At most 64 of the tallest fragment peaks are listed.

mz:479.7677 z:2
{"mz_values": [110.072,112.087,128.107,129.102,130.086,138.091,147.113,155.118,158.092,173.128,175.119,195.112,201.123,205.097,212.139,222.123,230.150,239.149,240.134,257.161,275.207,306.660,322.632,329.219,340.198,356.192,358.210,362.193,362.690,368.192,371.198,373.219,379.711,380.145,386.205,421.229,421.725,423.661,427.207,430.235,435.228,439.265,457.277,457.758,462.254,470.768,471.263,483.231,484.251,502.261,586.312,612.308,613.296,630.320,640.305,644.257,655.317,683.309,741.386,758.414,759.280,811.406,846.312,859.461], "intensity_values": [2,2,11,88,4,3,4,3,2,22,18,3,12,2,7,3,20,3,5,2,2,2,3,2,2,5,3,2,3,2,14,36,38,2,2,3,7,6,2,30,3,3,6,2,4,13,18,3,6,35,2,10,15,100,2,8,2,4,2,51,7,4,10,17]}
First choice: VTKQEPTR
Confidence: firm
Modified residues: none
Calculated mass: 957.5243 Da
Explained intensity: 69%
Backbone bonds with an ion: 6 of 7
Taxon: Homo sapiens
Assignments: y5 630.320 | y6 758.414 | y6 2+ 379.711 | y3 373.219 | y4 502.261 | y7 2+ 430.235 | a2 173.128 | int TK 230.150 | y1 175.119 | y7 859.461 | y5-NH3 613.296 | y6-NH3 2+ 371.198 | prec-H2O 2+ 470.768 | b2 201.123 | y5-H2O 612.308 | int TK-H2O 212.139 | y7-NH3 2+ 421.725 | b4 457.277 | y4-H2O 484.251 | y3-NH3 356.192 | y7-H2O 2+ 421.229 | int TKQ 358.210 | b4-H2O 439.265 | int KQE 386.205 | y6-NH3 741.386 | int KQ 257.161 | immonium R-NH3 112.087 | b3 329.219 | y5-H2O 2+ 306.660 | int KQE-H2O 368.192 | int TKQ-H2O 340.198 | y1-NH3 158.092

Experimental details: The sample was prepared from Homo sapiens. Experimental condition: material: cell line; strain: PEO4. Digestion was done with trypsin. Fragmentation: HCD.